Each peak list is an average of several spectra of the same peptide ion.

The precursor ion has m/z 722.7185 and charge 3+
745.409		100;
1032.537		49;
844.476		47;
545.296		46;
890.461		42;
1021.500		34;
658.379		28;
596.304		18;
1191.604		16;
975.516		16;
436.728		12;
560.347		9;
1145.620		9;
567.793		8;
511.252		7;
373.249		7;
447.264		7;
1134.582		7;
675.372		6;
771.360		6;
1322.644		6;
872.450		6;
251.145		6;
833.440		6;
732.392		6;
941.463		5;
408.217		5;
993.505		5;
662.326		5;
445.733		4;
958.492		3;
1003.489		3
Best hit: HIPVIDGTGMLGMVSIGDVVR [99%]
Mods: none; Theoretical neutral mass: 2165.1337 Da; Intensity explained: 97%; Bond coverage: 15 of 20
Fragment annotation: 251.15 = b2+; 373.25 = y3+; 408.22 = b8-H2O++; 436.73 = b9-H2O++; 445.73 = b9++; 447.26 = b4+; 511.25 = b10++; 545.30 = y5+; 560.35 = b5+; 567.79 = b11++; 596.30 = b12++; 658.38 = y6+; 675.37 = b6+; 732.39 = b7+; 745.41 = y7+; 833.44 = b8+; 844.48 = y8+; 872.45 = b9-H2O+; 890.46 = b9+; 958.49 = y19++; 975.52 = y9+; 993.51 = a10+; 1003.49 = b10-H2O+; 1021.50 = b10+; 1032.54 = y10+; 1134.58 = b11+; 1145.62 = y11+; 1191.60 = b12+; 1322.64 = b13+

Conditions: The sample was sourced from Zea mays. The experiment used CID for fragmentation.